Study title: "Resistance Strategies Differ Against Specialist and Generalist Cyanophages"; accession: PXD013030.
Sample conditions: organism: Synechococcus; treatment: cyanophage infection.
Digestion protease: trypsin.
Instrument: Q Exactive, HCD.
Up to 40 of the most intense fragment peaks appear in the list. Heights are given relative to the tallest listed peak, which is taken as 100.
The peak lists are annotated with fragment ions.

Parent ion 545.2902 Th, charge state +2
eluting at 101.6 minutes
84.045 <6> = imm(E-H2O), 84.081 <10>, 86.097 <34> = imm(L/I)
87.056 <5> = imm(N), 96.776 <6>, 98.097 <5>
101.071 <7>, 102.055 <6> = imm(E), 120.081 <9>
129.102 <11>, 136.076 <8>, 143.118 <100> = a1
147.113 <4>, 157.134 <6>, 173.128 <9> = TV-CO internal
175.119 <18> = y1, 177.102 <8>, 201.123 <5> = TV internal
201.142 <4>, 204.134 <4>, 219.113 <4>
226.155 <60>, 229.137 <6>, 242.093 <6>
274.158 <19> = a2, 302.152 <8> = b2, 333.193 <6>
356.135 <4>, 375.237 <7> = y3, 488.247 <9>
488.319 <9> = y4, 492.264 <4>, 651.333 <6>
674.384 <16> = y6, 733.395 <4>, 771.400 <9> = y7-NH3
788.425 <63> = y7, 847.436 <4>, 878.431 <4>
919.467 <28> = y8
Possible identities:
- [Carbamidomethyl]-LMNGEITVR 0.85
- something unlisted 0.15
Formula: C45H80N14O15S
Precursor error: +0.9 ppm
Bond coverage: 6 of 8
Precursor neutral mass: 1088.566 Da
Order not fixed by the main ion series: G4-E5, T7-V8